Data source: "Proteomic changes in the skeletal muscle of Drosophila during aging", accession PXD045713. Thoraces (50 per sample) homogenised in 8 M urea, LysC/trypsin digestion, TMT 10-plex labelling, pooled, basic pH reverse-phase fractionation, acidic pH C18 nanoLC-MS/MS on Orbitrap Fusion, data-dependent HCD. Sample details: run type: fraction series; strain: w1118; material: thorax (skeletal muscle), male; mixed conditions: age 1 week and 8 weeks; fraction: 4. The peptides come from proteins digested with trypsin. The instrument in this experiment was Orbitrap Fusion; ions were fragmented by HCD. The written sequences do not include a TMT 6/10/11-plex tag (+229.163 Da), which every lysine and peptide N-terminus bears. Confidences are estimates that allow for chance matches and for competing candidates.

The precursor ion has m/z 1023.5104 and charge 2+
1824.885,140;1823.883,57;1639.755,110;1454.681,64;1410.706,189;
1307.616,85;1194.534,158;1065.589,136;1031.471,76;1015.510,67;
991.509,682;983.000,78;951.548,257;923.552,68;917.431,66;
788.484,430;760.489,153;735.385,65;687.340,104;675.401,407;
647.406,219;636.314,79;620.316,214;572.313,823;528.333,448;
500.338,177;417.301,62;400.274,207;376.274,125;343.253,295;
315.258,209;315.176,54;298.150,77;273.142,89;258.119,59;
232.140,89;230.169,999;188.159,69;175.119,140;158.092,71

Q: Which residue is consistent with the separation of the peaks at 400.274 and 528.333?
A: The difference is 128.059, which corresponds to glutamine (Q), residue mass 128.059.

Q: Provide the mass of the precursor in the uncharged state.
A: 2045.006 Da, the result of (m/z minus 1.00728) times 2.

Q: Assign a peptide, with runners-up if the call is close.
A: LGQFLYNTEDGTVM(ox)GR 99%

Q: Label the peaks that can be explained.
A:
175.119 y(1)
232.140 y(2)
636.314 y(6)
343.253 b(1)
400.274 b(2)
528.333 b(3)
675.401 b(4)
788.484 b(5)
951.548 b(6)
1065.589 b(7)
1410.706 b(10)
158.092 y(1)-NH3
315.176 y(3)-CH4SO
572.313 y(6)-CH4SO
687.340 y(7)-CH4SO
917.431 y(9)-CH4SO
1031.471 y(10)-CH4SO
1194.534 y(11)-CH4SO
1307.616 y(12)-CH4SO
1454.681 y(13)-CH4SO
1639.755 y(15)-CH4SO
315.258 a(1)
500.338 a(3)
647.406 a(4)
760.489 a(5)
923.552 a(6)
991.509 prec-CH4SO 2+
230.169 cleaved tag

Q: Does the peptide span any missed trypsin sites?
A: None were missed.

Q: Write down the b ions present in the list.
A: b1, b2, b3, b4, b5, b6, b7 and b10.